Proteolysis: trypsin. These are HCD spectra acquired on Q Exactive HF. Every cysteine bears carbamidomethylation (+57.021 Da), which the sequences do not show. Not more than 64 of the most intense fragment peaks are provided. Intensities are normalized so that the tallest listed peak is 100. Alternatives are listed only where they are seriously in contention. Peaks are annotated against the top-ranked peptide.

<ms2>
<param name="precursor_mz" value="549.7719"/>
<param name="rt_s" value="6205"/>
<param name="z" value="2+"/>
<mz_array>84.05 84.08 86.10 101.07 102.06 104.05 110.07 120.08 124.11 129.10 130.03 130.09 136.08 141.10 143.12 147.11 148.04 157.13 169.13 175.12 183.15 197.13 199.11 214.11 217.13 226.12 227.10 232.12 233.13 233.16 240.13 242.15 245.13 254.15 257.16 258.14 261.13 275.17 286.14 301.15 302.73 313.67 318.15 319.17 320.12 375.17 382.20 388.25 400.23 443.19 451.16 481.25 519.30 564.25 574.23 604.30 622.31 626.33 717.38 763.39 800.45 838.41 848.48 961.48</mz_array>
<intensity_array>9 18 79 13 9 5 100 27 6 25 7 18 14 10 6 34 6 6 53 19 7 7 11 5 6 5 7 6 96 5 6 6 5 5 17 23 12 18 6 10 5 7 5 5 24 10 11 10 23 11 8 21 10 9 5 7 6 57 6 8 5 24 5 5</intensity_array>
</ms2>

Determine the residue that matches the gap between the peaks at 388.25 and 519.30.
Delta = 131.05; match: methionine (M) (residue mass 131.04).

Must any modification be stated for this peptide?
Yes, record oxidation on M1.

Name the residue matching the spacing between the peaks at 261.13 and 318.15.
Peak-to-peak difference 57.02; matches glycine (G), residue mass 57.02.

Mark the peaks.
y1 +K 147.11 | y2 +Q 275.17 | y3 +I 388.25 | y4 +M 519.30 | y7 +GFD 838.41 | b2 +M(ox)I 261.13 | b3 +G 318.15 | y1-H2O 129.10 | y1-NH3 130.09 | y2-H2O 257.16 | y2-NH3 258.14 | y6-H2O 763.39 | y6-H2O^2 382.20 | b2-CH4SO 197.13 | b3-CH4SO 254.15 | a2 233.13 | int(GFD) 320.12 | int(GFDM) 451.16 | Imm-Q-NH3 84.05 | Imm-K-NH3 84.08 | Imm-L/I 86.10 | Imm-Q 101.07 | Imm-M 104.05 | Imm-F 120.08

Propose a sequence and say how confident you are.
  M(ox)IGFDMIQK | high, 99%

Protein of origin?
Non-specific lipid-transfer protein-like 2 (daf-22, G5EDP2, Caenorhabditis elegans), residues 272 to 280.

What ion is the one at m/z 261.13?
The identity of the m/z 261.13 peak is b2: the first 2 residues (MI), charge 1+.

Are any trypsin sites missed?
The peptide contains none.